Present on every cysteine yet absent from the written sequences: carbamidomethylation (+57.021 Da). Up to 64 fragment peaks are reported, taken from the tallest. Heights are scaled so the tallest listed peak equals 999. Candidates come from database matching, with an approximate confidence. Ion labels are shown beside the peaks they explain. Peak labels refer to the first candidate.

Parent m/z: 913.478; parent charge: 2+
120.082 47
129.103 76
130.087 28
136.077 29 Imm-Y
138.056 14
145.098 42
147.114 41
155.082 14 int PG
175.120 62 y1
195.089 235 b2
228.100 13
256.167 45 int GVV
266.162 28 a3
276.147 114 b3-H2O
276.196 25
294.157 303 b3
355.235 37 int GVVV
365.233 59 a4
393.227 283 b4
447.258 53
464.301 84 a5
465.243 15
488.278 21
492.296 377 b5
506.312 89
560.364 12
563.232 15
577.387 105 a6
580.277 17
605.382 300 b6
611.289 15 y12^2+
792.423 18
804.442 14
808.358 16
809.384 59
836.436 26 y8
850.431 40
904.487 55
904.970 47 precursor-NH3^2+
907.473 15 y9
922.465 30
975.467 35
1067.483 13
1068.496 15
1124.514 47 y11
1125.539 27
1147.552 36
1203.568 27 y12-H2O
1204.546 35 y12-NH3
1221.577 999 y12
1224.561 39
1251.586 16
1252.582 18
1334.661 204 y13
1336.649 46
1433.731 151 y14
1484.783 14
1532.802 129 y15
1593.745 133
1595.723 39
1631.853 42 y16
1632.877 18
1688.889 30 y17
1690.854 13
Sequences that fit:
1. HGVVVIPGCASGSPGYLR, 0.99
PTMs: only the fixed ones; Molecular formula: C80H128N24O23S; Monoisotopic mass: 1824.9305 Da; Bond coverage: 10 of 17; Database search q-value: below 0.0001

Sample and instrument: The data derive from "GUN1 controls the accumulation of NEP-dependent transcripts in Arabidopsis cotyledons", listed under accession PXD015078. The origin of the sample is Arabidopsis thaliana. Experimental condition: strain: Col-0; genotype: wild type; material: seedlings (cotyledons); treatment: lincomycin; time: 6 days after sowing; extract: soluble protein fraction. Protease: trypsin. The mass spectrometer used for acquisition was Q Exactive.